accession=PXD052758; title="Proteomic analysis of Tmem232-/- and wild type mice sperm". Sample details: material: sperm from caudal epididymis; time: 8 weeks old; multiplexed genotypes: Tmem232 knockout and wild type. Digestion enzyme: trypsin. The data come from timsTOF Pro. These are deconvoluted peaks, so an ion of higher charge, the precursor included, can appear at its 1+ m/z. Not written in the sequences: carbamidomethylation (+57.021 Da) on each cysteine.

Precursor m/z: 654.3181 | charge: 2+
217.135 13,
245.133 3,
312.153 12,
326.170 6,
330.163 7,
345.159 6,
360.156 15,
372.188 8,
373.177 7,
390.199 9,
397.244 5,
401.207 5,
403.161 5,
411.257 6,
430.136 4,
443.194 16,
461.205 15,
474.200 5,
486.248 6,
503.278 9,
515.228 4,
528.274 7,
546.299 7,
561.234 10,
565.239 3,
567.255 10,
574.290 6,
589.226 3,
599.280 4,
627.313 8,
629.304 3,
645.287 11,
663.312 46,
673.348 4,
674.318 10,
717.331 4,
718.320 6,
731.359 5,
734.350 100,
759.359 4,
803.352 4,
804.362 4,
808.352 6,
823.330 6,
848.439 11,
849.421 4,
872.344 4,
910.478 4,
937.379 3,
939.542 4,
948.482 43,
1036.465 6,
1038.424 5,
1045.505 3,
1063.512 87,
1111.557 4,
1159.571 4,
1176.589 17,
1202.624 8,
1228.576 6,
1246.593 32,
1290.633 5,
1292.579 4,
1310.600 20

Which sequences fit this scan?
MLDTIACIENK, 99%

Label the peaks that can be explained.
y3 390.199, y4 503.278, y5 663.312, y6 734.350, y8 948.482, y9 1063.512, y10 1176.589, b2 245.133, b3 360.156, b4 461.205, b5 574.290, y3-H2O 372.188, y3-NH3 373.177, y4-NH3 486.248, y6-NH3 717.331, y9-H2O 1045.505, y10-NH3 1159.571, b4-H2O 443.194, b6-H2O 627.313, a2 217.135, a5 546.299, LDT-H2O internal 312.153, LDT internal 330.163, IAC internal 345.159, CIE internal 403.161, ACIE internal 474.200

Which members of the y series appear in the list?
y3, y4, y5, y6, y8, y9 and y10.

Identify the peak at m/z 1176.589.
For m/z 1176.589, the assignment is y10: the last 10 residues (LDTIACIENK), charge 1+.

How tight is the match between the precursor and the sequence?
Using the theoretical m/z of 654.3203, one obtains an error of -3.4 ppm.